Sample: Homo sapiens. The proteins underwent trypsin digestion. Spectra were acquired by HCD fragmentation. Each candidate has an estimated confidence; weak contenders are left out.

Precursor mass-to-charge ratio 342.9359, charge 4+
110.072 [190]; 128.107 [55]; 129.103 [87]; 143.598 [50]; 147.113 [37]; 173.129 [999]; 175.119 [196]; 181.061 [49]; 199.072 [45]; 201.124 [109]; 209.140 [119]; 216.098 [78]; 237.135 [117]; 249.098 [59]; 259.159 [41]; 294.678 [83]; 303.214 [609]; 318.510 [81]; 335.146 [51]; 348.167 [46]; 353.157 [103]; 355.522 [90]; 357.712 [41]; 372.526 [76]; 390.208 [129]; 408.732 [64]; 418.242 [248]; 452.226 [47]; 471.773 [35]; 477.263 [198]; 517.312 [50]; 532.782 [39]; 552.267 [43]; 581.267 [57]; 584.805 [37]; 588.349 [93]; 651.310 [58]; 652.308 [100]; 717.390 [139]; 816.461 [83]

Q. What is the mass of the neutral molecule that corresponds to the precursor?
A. 1367.714 Da, obtained as 4 × (m/z − 1.00728).

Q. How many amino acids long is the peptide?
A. 12 residues long.

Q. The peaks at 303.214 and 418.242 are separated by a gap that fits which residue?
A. Gap: 115.028 | Match: aspartate (D) | Residue mass: 115.027

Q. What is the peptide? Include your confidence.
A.
  SLSQHVEAVDKR (firm)

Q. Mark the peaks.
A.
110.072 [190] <immonium H>; 128.107 [55] <unassigned>; 129.103 [87] <unassigned>; 143.598 [50] <y2-NH3(2+)>; 147.113 [37] <unassigned>; 173.129 [999] <a2>; 175.119 [196] <y1>; 181.061 [49] <unassigned>; 199.072 [45] <unassigned>; 201.124 [109] <b2>; 209.140 [119] <internal-HV-CO>; 216.098 [78] <internal-SQ>; 237.135 [117] <internal-HV>; 249.098 [59] <unassigned>; 259.159 [41] <y4(2+)>; 294.678 [83] <y5(2+)>; 303.214 [609] <y2>; 318.510 [81] <y8(3+)>; 335.146 [51] <internal-SQH-H2O>; 348.167 [46] <unassigned>; 353.157 [103] <internal-SQH>; 355.522 [90] <unassigned>; 357.712 [41] <unassigned>; 372.526 [76] <unassigned>; 390.208 [129] <y10(3+)>; 408.732 [64] <y7(2+)>; 418.242 [248] <y3>; 452.226 [47] <internal-SQHV>; 471.773 [35] <unassigned>; 477.263 [198] <y8(2+)>; 517.312 [50] <y4>; 532.782 [39] <y9-NH3(2+)>; 552.267 [43] <unassigned>; 581.267 [57] <unassigned>; 584.805 [37] <y10(2+)>; 588.349 [93] <y5>; 651.310 [58] <unassigned>; 652.308 [100] <unassigned>; 717.390 [139] <y6>; 816.461 [83] <y7>

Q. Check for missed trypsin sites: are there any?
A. Yes: after K11 (1 in all).

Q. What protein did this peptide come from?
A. Cerebellar degeneration-related protein 2-like (CDR2L, Q86X02), residues 417 to 428.

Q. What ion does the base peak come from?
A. Peak at m/z 173.129, assigned a2: the first 2 residues (SL), charge 1+, minus CO.